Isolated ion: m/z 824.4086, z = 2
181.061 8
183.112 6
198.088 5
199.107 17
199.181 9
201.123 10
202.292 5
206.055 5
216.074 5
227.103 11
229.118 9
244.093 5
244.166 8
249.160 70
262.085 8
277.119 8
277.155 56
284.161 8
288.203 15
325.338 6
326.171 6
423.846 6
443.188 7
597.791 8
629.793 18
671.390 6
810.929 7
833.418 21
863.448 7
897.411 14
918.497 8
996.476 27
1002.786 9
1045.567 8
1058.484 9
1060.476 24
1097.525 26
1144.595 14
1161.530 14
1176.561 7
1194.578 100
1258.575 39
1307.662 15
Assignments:
a2: 249.160
b2: 277.155
y2: 288.203
y10-CH4SO(2+): 597.791
y10(2+): 629.793
y7-CH4SO: 833.418
y7: 897.411
y8-CH4SO: 996.476
y8: 1060.476
y9-CH4SO: 1097.525
y9: 1161.530
y10-CH4SO: 1194.578
y10: 1258.575
y11-CH4SO: 1307.662
Suggested sequence: IYLPTYGM(ox)FEELR (confidence 0.99)
Theoretical neutral mass: 1646.8014 Da
Mass error: +0.7 ppm
Matched intensity: 66%
Backbone bonds with an ion: 6 of 12
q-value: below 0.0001
Organism: Chlorobaculum tepidum
Observed mass: 1646.803 Da

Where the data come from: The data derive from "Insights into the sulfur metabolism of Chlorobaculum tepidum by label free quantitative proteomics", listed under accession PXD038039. This sample is of Chlorobaculum tepidum TLS origin. Proteolysis was carried out with trypsin. The peptide ions were fragmented by HCD.